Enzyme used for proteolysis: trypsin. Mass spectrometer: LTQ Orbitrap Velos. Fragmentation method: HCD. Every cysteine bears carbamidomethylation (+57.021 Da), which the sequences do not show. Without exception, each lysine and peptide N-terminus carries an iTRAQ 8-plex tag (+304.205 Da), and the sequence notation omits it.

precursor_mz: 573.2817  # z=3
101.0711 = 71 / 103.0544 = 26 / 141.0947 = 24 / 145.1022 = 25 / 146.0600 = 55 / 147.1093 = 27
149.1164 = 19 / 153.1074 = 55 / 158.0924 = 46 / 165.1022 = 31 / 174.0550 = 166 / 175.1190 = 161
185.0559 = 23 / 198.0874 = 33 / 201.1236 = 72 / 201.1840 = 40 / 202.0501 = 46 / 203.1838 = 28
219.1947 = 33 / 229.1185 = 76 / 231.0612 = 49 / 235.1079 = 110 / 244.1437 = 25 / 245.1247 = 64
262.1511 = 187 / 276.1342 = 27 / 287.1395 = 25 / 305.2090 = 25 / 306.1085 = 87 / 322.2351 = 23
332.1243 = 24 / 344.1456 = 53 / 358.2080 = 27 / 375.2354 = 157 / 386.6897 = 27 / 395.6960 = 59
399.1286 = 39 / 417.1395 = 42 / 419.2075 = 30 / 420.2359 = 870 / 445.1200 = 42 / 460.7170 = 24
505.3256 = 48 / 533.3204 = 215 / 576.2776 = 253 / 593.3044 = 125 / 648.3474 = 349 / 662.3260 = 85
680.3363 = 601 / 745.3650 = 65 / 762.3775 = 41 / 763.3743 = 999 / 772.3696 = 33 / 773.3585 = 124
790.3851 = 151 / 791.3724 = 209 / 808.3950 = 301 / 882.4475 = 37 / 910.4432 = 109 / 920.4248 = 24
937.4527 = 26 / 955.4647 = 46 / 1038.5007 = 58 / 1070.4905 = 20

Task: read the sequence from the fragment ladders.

Precursor (3+) at m/z 573.2817: neutral mass 1716.823 Da.

y series, read from the C-terminus, starting from water plus a proton (19.018):
y1 175.1190: +156.1012 = R
y2 262.1511: +87.0321 = S
y3 375.2354: +113.0843 = L/I
y 593.3044: +218.0690 = tentatively A + M(+15.99), or M + S, order unknown
y 680.3363: +87.0319 = S
y 808.3950: +128.0587 = Q
y 955.4647: +147.0697 = F
y 1070.4905: +115.0258 = D
Last y -> MH+ (whole peptide): 647.34 = a gap of unknown composition

b series (read from the N-terminus; start 1.007, a proton):
b1 420.2359: +419.2286 = D with the terminal +304.21
b2 533.3204: +113.0845 = L/I
b3 648.3474: +115.0270 = D
b4 763.3743: +115.0269 = D
b5 910.4432: +147.0689 = F
b6 1038.5007: +128.0575 = Q

The steps fix DLDDFQS<218.0690>LSR, where a mass stands for residues that they leave open. Each L may be isoleucine.

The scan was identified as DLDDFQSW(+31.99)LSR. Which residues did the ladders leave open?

218.0690 Da is W(+31.99), whose residues add up to 218.069.
Peptide mass: 1716.826 Da (calculated).

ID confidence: strong
Identified fragments:
101.0711: Q immonium
158.0924: y1-NH3
175.1190: y1
201.1236: int LS
229.1185: int LD
231.0612: int DD
244.1437: y2-H2O
245.1247: y2-NH3
262.1511: y2
276.1342: int FQ
305.2090: intact tag
306.1085: int SW(+31.99)
344.1456: int LDD
358.2080: y3-NH3
375.2354: y3
395.6960: y6-H2O^2
420.2359: b1
505.3256: a2
533.3204: b2
576.2776: y4-NH3
593.3044: y4
648.3474: b3
662.3260: y5-H2O
680.3363: y5
745.3650: b4-H2O
763.3743: b4
790.3851: y6-H2O
791.3724: y6-NH3
808.3950: y6
882.4475: a5
910.4432: b5
937.4527: y7-H2O
955.4647: y7
1038.5007: b6
1070.4905: y8